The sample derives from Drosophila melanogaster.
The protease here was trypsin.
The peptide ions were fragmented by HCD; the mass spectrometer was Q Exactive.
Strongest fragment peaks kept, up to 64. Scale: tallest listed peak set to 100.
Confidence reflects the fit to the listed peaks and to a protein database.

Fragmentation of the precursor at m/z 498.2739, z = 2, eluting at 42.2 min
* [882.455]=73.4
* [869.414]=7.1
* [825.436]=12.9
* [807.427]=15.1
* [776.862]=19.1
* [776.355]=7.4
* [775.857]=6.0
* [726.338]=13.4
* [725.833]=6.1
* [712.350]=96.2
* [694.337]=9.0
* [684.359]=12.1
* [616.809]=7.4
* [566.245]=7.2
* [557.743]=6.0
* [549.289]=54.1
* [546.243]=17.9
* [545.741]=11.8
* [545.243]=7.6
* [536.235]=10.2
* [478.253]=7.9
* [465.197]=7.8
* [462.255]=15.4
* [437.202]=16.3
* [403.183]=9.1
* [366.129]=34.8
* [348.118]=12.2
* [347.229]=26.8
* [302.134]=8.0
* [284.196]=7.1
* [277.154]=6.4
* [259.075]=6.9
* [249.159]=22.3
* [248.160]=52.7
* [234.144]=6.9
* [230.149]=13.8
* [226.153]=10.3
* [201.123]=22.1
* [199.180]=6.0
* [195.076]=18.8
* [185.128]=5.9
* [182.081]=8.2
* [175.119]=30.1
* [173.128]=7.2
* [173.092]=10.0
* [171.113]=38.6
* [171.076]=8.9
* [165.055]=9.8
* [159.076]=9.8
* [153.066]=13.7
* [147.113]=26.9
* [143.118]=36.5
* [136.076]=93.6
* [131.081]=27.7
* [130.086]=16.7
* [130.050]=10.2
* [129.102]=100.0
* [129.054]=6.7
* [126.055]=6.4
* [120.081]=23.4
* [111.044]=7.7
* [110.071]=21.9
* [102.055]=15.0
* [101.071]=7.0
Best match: LGIYSDVTK
Probability correct: 99%
Other contenders: none found
Mods: none
Elemental formula: C45H74N10O15
Monoisotopic mass: 994.5335 Da
Error: -0.3 ppm
Share of listed intensity explained: 65%
Protein match: Relative of woc, isoform C (row, A0A0B4KER0)
Species: Drosophila melanogaster
Annotated peaks: y1 = 147.113 | y2 = 248.160 | y3 = 347.229 | y4 = 462.255 | y5 = 549.289 | y6 = 712.350 | y7 = 825.436 | y8 = 882.455 | b2 = 171.113 | b3 = 284.196 | y1-H2O = 129.102 | y1-NH3 = 130.086 | y2-H2O = 230.149 | y6-H2O = 694.337 | y7-H2O = 807.427 | a2 = 143.118 | internal VT-CO = 173.128 | internal VT = 201.123 | internal IY-CO = 249.159 | internal IY = 277.154 | internal SDV = 302.134 | internal YSD-H2O = 348.118 | internal YSD = 366.129 | internal SDVT = 403.183 | internal YSDV = 465.197 | imm. Y = 136.076